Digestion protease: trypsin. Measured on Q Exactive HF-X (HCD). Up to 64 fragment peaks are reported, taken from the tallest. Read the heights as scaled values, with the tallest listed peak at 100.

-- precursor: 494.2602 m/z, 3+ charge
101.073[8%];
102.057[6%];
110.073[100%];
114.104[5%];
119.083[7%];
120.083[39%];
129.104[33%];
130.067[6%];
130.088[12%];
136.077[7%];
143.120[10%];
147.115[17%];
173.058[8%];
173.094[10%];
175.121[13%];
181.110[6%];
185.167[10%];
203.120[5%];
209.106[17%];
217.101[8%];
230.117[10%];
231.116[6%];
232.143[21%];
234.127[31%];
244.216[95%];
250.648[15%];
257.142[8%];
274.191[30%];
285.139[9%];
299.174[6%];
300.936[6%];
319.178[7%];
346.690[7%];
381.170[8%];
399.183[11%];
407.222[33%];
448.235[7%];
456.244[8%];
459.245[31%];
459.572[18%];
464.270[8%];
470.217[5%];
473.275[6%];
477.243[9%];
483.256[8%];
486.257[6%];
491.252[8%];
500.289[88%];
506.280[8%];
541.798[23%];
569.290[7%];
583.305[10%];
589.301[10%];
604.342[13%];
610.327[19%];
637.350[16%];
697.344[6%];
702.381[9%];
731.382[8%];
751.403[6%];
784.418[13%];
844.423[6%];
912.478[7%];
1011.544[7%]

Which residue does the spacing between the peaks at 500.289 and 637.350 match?
Observed difference: 137.061. Matching residue: histidine (H). Residue mass: 137.059.

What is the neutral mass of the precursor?
Using (m/z − 1.00728) × 3, the mass is 1479.759 Da.

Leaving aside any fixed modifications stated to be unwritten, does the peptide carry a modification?
None.

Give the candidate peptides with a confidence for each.
NFHAVQFHPEVR
Confidence in the match: firm, 99%
Not ruled out: none

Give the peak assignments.
101.07 = immonium Q, 102.06 = immonium E, 110.07 = immonium H, 120.08 = immonium F, 175.12 = y1, 181.11 = HA-CO internal, 209.11 = HA internal, 234.13 = a2, 250.65 = y4²⁺, 257.14 = FH-CO internal, 274.19 = y2, 285.14 = FH internal, 299.17 = AVQ internal, 319.18 = y5²⁺, 381.17 = b3-H2O, 399.18 = b3, 407.22 = y10³⁺, 448.24 = y7-NH3²⁺, 456.24 = y11³⁺, 470.22 = b4, 500.29 = y4, 506.28 = y8²⁺, 541.80 = y9²⁺, 569.29 = b5, 610.33 = y10²⁺, 637.35 = y5, 697.34 = b6, 784.42 = y6, 844.42 = b7, 912.48 = y7, 1011.54 = y8